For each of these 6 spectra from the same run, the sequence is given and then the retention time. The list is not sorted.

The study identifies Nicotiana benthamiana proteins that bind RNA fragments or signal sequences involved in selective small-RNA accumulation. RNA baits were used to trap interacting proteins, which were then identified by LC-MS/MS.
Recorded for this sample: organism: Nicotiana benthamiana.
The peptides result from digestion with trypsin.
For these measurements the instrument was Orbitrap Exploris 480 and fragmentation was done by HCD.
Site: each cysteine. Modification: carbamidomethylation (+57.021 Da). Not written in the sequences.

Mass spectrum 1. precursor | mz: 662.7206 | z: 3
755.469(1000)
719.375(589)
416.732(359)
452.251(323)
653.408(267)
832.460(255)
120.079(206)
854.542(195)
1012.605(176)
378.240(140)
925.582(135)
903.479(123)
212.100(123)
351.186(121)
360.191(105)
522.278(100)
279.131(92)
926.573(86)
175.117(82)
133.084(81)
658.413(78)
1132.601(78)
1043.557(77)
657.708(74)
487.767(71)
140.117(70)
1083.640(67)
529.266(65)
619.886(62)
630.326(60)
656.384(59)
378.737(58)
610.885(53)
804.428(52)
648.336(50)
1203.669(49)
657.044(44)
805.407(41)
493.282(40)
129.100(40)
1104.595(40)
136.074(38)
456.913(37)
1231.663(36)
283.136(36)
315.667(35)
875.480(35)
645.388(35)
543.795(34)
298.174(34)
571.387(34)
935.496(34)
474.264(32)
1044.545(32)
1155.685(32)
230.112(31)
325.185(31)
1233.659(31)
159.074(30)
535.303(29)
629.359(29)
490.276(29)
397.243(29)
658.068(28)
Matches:
1. RYAVASAIAASAVPSLVLAR, probability 0.99
Ions assigned: 136.074 -> immonium Y, 159.074 -> internal-AS, 175.117 -> y1, 212.100 -> internal-ASA-H2O, 230.112 -> internal-ASA, 298.174 -> internal-PSL, 315.667 -> b6-H2O++, 351.186 -> b7-H2O++, 360.191 -> b7++, 378.240 -> y7++, 397.243 -> internal-VPSL, 416.732 -> b8++, 452.251 -> b9++, 487.767 -> b10++, 490.276 -> b4, 522.278 -> b11-H2O++, 571.387 -> y5, 630.326 -> b6-H2O, 648.336 -> b6, 657.044 -> p-NH3+++, 658.413 -> y6, 719.375 -> b7, 755.469 -> y7, 832.460 -> b8, 854.542 -> y8, 925.582 -> y9, 1012.605 -> y10, 1043.557 -> b11-H2O, 1044.545 -> b11-NH3, 1083.640 -> y11, 1132.601 -> b12, 1203.669 -> a13, 1231.663 -> b13
tR = 94.5 min

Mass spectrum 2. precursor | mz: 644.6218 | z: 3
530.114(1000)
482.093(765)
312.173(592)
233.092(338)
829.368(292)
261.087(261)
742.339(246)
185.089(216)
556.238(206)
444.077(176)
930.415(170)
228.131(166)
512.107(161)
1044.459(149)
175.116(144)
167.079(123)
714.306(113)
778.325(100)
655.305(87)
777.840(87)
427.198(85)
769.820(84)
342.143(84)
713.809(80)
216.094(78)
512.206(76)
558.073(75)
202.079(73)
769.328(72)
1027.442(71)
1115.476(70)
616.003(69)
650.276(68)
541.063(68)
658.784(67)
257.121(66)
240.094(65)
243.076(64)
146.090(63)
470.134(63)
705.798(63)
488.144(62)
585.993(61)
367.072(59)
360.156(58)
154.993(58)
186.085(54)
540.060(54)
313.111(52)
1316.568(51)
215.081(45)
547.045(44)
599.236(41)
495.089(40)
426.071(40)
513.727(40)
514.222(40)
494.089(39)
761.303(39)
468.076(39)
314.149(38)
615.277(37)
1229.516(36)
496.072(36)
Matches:
1. EMVQQSNANTSSVEDHR, probability 0.99
Ions assigned: 175.116 -> y1, 186.085 -> internal-NA, 202.079 -> internal-SN, 216.094 -> internal-QS, 228.131 -> internal-VQ, 233.092 -> a2, 243.076 -> b2-H2O, 257.121 -> internal-QQ, 261.087 -> b2, 312.173 -> y2, 342.143 -> b3-H2O, 360.156 -> b3, 427.198 -> y3, 513.727 -> y9-H2O++, 514.222 -> y9-NH3++, 556.238 -> y4, 599.236 -> b5-NH3, 615.277 -> y11++, 650.276 -> y12-NH3++, 655.305 -> y5, 658.784 -> y12++, 713.809 -> y13-H2O++, 714.306 -> y13-NH3++, 742.339 -> y6, 777.840 -> y14-H2O++, 778.325 -> y14-NH3++, 829.368 -> y7, 930.415 -> y8, 1027.442 -> y9-NH3, 1044.459 -> y9, 1115.476 -> y10, 1229.516 -> y11, 1316.568 -> y12
tR = 40.4 min

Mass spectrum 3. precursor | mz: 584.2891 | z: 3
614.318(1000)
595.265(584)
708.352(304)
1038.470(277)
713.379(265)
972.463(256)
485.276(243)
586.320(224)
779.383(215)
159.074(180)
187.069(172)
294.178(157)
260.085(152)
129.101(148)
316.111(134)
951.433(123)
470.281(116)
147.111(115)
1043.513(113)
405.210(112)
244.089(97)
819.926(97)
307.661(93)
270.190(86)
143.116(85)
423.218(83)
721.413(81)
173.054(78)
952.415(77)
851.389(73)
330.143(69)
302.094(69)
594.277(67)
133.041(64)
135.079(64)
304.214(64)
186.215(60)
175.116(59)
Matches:
1. RISQEVSGDALGDEFK, probability 0.99
Ions assigned: 129.101 -> y1-H2O, 147.111 -> y1, 159.074 -> internal-DA-CO, 173.054 -> internal-GD, 187.069 -> internal-DA, 244.089 -> internal-GDA, 260.085 -> internal-SGD, 270.190 -> b2, 294.178 -> y2, 302.094 -> internal-GDE, 307.661 -> b5++, 405.210 -> y3-H2O, 423.218 -> y3, 485.276 -> b4, 586.320 -> a5, 595.265 -> y5, 614.318 -> b5, 708.352 -> y6, 713.379 -> b6, 779.383 -> y7, 951.433 -> y9, 972.463 -> b9, 1038.470 -> y10, 1043.513 -> b10
tR = 75.6 min

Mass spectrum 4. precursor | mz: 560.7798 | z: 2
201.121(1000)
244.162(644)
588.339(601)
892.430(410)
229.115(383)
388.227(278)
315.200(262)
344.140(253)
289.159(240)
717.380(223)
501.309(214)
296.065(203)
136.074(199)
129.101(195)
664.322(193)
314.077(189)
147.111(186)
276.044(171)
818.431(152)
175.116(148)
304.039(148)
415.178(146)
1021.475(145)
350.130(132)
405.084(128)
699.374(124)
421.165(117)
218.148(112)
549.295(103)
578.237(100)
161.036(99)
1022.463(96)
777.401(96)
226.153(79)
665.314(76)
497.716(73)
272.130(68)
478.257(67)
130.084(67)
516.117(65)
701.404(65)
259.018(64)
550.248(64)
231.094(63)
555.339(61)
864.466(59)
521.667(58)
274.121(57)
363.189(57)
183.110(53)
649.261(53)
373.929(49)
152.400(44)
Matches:
1. VEDIDAYAPK, probability 0.99
Ions assigned: 129.101 -> y1-H2O, 130.084 -> y1-NH3, 136.074 -> immonium Y, 147.111 -> y1, 201.121 -> a2, 226.153 -> y2-H2O, 229.115 -> b2, 244.162 -> y2, 315.200 -> y3, 344.140 -> b3, 350.130 -> internal-DAY, 415.178 -> internal-DIDA, 421.165 -> internal-DAYA, 478.257 -> y4, 549.295 -> y5, 664.322 -> y6, 777.401 -> y7, 892.430 -> y8, 1021.475 -> y9
tR = 65.7 min

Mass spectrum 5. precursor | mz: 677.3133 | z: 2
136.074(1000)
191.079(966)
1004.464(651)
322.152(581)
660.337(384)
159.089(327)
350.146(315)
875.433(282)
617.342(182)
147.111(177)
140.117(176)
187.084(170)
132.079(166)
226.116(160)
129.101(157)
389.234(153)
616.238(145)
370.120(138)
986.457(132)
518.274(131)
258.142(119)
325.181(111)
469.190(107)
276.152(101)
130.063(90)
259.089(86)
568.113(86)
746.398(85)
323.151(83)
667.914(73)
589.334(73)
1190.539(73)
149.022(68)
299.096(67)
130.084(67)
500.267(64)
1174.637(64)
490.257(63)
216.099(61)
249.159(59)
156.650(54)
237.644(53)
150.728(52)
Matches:
1. YWEEEVELEK, probability 0.99
Ions assigned: 129.101 -> y1-H2O, 130.084 -> y1-NH3, 136.074 -> immonium Y, 147.111 -> y1, 159.089 -> immonium W, 258.142 -> y2-H2O, 259.089 -> internal-EE, 276.152 -> y2, 322.152 -> a2, 350.146 -> b2, 389.234 -> y3, 500.267 -> y4-H2O, 518.274 -> y4, 617.342 -> y5, 875.433 -> y7, 986.457 -> y8-H2O, 1004.464 -> y8, 1190.539 -> y9
tR = 81.1 min

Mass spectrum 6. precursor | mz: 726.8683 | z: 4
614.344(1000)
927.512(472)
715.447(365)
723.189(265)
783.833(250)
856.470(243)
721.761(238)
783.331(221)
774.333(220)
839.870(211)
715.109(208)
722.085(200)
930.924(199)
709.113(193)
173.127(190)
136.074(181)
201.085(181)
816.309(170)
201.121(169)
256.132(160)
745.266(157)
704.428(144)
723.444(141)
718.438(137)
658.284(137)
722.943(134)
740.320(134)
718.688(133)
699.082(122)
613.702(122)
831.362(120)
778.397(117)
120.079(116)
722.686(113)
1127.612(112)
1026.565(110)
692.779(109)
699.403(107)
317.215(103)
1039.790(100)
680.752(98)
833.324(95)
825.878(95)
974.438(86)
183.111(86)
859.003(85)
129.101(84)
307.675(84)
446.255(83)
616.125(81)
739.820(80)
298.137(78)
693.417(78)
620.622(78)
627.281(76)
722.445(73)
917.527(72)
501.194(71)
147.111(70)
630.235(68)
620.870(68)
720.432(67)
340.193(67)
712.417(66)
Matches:
1. RNDDEDAKEELYSLVTVAEIPAEGLK, probability 0.99
Ions assigned: 129.101 -> y1-H2O, 136.074 -> immonium Y, 147.111 -> y1, 173.127 -> internal-SL-CO, 183.111 -> internal-SL-H2O, 201.085 -> internal-AE, 201.121 -> internal-SL, 298.137 -> internal-PAE, 307.675 -> y6++, 317.215 -> y3, 446.255 -> y4, 501.194 -> b4, 614.344 -> y6, 630.235 -> b5, 658.284 -> b11++, 739.820 -> b12++, 740.320 -> b12++ 13C, 745.266 -> b6, 774.333 -> b13-H2O++, 783.331 -> b13++, 783.833 -> b13++ 13C, 816.309 -> b7, 831.362 -> b14-NH3++, 839.870 -> b14++, 856.470 -> y8, 927.512 -> y9, 930.924 -> b16-H2O++, 1026.565 -> y10, 1127.612 -> y11
tR = 97.6 min